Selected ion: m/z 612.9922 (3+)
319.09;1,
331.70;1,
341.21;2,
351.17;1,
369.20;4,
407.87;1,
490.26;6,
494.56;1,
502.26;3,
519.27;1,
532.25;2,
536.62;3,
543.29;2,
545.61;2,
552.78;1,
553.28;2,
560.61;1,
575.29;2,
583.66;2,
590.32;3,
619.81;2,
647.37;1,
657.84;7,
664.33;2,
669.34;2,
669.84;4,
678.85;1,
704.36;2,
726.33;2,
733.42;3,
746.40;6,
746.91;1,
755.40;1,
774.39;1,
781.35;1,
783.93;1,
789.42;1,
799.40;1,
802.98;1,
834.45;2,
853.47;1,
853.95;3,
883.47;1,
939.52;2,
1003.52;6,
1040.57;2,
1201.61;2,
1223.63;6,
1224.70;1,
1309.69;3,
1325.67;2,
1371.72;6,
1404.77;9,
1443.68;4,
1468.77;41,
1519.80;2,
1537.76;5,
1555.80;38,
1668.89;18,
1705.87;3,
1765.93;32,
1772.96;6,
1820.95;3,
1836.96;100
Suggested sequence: APISPGPLTPM[Oxidation]REKDVL, probability 99%
Mods: oxidation on M11
Elemental formula: C81H137N21O25S
Matched intensity: 76%
Bonds covered: 10 of 16
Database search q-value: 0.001
Assignments:
319.09;1 ?,
331.70;1 ?,
341.21;2 a4+,
351.17;1 ?,
369.20;4 b4+,
407.87;1 ?,
490.26;6 ?,
494.56;1 ?,
502.26;3 y8++,
519.27;1 y14+++,
532.25;2 ?,
536.62;3 ?,
543.29;2 ?,
545.61;2 ?,
552.78;1 y9++,
553.28;2 ?,
560.61;1 ?,
575.29;2 ?,
583.66;2 ?,
590.32;3 ?,
619.81;2 ?,
647.37;1 ?,
657.84;7 y11++,
664.33;2 ?,
669.34;2 ?,
669.84;4 ?,
678.85;1 ?,
704.36;2 ?,
726.33;2 ?,
733.42;3 b8+,
746.40;6 b14++,
746.91;1 b14++ M+1,
755.40;1 ?,
774.39;1 ?,
781.35;1 ?,
783.93;1 ?,
789.42;1 ?,
799.40;1 ?,
802.98;1 ?,
834.45;2 b9+,
853.47;1 ?,
853.95;3 ?,
883.47;1 y16++,
939.52;2 y8-CH4SO+,
1003.52;6 y8+,
1040.57;2 y9-CH4SO+,
1201.61;2 ?,
1223.63;6 ?,
1224.70;1 ?,
1309.69;3 ?,
1325.67;2 ?,
1371.72;6 y12+,
1404.77;9 y13-CH4SO+,
1443.68;4 ?,
1468.77;41 y13+,
1519.80;2 ?,
1537.76;5 y14-H2O+,
1555.80;38 y14+,
1668.89;18 y15+,
1705.87;3 b16+,
1765.93;32 y16+,
1772.96;6 ?,
1820.95;3 ?,
1836.96;100 prec+

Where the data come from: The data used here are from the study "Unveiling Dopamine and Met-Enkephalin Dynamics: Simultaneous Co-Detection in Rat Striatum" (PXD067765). Species: Rattus norvegicus. Experimental condition: material: striatal slice releasate; extract: C18 microbead capture. The experiment did not involve protease digestion of the sample. Spectrometer: timsTOF Pro 2.